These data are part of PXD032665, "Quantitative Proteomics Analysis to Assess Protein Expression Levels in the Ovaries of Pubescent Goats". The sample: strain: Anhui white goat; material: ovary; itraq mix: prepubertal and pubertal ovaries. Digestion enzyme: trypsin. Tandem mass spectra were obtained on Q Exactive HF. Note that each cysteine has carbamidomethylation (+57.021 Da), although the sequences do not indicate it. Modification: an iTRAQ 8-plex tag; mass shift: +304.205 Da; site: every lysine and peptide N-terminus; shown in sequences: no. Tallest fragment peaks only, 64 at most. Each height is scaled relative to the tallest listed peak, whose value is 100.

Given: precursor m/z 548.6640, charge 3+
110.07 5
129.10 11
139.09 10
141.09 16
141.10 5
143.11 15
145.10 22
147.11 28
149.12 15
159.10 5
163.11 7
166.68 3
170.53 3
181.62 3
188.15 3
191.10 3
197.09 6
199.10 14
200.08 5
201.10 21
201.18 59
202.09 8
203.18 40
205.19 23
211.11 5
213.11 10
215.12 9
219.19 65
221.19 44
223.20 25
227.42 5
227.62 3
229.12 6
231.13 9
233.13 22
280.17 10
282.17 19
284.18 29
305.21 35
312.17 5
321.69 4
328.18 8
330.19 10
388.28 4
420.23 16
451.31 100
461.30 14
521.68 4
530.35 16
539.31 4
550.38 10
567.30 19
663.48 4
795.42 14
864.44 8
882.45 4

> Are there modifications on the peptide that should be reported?
No, there is none to report.

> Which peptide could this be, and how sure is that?
DFIDSVLVK (0.99)

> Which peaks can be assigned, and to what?
451.31 -> y1, 550.38 -> y2, 663.48 -> y3, 420.23 -> b1, 567.30 -> b2, 795.42 -> b4, 882.45 -> b5, 864.44 -> b5-H2O, 539.31 -> a2, 305.21 -> cleaved tag